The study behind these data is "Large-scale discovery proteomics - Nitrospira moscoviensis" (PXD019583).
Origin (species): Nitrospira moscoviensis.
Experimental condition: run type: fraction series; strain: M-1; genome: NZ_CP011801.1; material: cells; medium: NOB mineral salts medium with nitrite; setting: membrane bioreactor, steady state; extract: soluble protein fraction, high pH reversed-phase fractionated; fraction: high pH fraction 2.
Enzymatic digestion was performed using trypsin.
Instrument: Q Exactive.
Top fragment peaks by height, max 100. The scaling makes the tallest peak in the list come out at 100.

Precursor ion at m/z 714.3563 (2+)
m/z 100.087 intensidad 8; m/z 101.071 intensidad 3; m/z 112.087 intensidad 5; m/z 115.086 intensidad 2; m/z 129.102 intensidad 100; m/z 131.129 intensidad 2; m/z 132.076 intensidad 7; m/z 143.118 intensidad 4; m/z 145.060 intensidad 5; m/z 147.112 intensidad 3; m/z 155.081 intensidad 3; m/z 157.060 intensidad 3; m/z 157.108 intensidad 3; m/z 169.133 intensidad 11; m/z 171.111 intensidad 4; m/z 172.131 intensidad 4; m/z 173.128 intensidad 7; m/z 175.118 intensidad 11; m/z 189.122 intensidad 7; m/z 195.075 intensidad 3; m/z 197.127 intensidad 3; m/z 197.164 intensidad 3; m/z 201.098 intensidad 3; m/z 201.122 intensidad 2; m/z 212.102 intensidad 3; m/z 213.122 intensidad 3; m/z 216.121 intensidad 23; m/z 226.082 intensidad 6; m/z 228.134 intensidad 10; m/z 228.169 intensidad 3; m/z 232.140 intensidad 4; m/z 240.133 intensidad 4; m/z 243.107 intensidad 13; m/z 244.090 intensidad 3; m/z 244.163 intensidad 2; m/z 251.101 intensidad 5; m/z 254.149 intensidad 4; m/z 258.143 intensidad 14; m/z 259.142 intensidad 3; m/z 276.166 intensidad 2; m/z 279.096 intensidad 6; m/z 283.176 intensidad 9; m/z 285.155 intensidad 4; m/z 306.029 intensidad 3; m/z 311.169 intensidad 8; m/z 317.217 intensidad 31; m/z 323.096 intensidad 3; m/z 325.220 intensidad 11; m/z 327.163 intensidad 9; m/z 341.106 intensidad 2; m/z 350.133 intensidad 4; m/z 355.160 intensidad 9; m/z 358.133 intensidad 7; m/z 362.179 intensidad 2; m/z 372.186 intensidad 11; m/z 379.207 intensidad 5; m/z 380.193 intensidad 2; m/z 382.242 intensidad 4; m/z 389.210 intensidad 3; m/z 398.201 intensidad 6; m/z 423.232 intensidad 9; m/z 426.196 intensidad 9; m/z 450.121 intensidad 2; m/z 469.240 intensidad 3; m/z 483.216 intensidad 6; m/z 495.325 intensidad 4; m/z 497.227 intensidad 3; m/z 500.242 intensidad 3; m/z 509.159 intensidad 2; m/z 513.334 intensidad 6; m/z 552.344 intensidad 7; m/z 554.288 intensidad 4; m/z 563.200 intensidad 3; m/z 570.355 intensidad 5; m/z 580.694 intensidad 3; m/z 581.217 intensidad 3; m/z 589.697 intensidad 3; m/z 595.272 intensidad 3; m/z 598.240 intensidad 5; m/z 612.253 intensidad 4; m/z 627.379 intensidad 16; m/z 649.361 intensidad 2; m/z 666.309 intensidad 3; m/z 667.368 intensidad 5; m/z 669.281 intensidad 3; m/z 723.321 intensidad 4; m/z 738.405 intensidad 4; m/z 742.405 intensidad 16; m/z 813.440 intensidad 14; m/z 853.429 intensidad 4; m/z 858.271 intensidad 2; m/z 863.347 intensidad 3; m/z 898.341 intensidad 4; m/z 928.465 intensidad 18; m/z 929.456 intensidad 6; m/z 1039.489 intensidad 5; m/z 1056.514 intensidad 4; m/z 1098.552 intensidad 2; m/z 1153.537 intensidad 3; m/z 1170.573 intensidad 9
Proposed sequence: SGLNQDAN(+0.98)GGPVKLG - 99%
Molecular formula: C59H98N18O23; Intensity explained: 37%; Bonds covered: 11 of 14; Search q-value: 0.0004; Protein's organism: Nitrospira moscoviensis; Measured neutral mass: 1426.698 Da; Residues the ladder does not order: S1-G2, P11-V12, L14-G15
Assigned peaks: 101.07 imm. Q | 145.06 b2 | 171.11 y2-18 | 189.12 y2 | 212.10 int GGP | 240.13 b3-18 | 244.09 int AN(+0.98)G | 254.15 int GPV | 258.14 b3 | 285.16 int GLN | 311.17 int GGPV | 317.22 y3 | 325.22 int PVK | 355.16 b4-17 | 358.13 int NQD | 372.19 b4 | 382.24 int GPVK | 483.22 b5-17 | 500.24 b5 | 513.33 y5 | 570.36 y6 | 598.24 b6-17 | 627.38 y7 | 669.28 b7-17 | 742.41 y8 | 813.44 y9 | 898.34 b10-17 | 928.47 y10 | 1039.49 y11-17 | 1056.51 y11 | 1153.54 y12-17 | 1170.57 y12